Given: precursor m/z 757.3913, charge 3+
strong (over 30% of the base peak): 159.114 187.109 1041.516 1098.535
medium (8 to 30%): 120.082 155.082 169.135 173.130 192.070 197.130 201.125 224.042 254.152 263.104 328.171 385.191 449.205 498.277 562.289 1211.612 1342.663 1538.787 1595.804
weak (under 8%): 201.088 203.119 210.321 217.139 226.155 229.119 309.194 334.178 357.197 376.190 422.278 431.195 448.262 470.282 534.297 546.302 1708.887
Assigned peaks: imm F (120.08); internal-GP (155.08); a2 (159.11); internal-PV-CO (169.14); b2 (187.11); internal-PV (197.13); internal-DI-CO (201.13); internal-DI (229.12); internal-GPV (254.15); internal-FD (263.10); internal-PVM (328.17); b3 (334.18); internal-FDI (376.19); internal-GPVM (385.19); b4-H2O (431.20); b4 (449.21); internal-PVMIG (498.28); a5 (534.30); y6 (546.30); b5 (562.29); y11 (1041.52); y12 (1098.54); y13 (1211.61); y14 (1342.66); y16 (1538.79); y17 (1595.80); y18 (1708.89)
Best match: SVFDIIGPVMIGPSSSHTAGAAR
P(correct): 99%
Other possibilities: none in contention
Mods: none | Elemental formula: C99H160N28O31S | Calculated mass: 2269.1525 Da | Share of listed intensity explained: 86% | Bonds covered: 11 of 22 | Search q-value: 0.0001 | Source protein: Probable L-serine dehydratase, beta chain (sdaAB, O34635) | Protein positions: 5-27 | Observed mass: 2269.152 Da | Residues whose order the peaks leave open: S1-V2, P8-V9, P13-H17, T18-R23

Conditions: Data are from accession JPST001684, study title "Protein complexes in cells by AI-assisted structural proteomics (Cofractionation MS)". The material is from Bacillus subtilis subsp. subtilis str. 168. The sample: strain: 168. Digestion was done with trypsin. Acquired on Q Exactive.